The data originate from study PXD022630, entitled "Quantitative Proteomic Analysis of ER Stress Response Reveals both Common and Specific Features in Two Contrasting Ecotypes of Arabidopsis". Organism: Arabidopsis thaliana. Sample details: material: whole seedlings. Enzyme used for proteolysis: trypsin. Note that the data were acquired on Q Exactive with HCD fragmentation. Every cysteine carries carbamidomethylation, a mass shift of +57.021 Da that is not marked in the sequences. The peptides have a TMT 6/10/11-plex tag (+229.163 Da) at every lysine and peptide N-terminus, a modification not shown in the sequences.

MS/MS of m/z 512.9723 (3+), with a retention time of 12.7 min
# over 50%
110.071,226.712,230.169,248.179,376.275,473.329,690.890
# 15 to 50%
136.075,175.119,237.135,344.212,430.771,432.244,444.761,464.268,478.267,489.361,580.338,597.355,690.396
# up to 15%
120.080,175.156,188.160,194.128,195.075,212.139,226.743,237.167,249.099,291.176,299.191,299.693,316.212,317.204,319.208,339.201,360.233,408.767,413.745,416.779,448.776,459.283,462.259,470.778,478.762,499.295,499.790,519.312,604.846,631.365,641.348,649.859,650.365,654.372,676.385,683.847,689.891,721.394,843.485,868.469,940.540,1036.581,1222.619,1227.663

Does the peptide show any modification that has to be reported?
No, none.

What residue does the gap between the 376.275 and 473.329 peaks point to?
The two peaks differ by 97.054; this matches proline (P), residue mass 97.053.

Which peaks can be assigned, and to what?
230.169 intact tag, 237.167 y2++, 299.191 b3++, 316.212 a1, 339.201 b4-NH3++, 344.212 b1, 376.275 y1, 413.745 y5-NH3++, 462.259 y6-NH3++, 470.778 y6++, 473.329 y2, 580.338 b3-NH3, 597.355 b3, 676.385 b4-H2O, 843.485 y5, 940.540 y6

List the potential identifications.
{"NPRPPCIPK": "99%"}

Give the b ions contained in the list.
b1 and b3.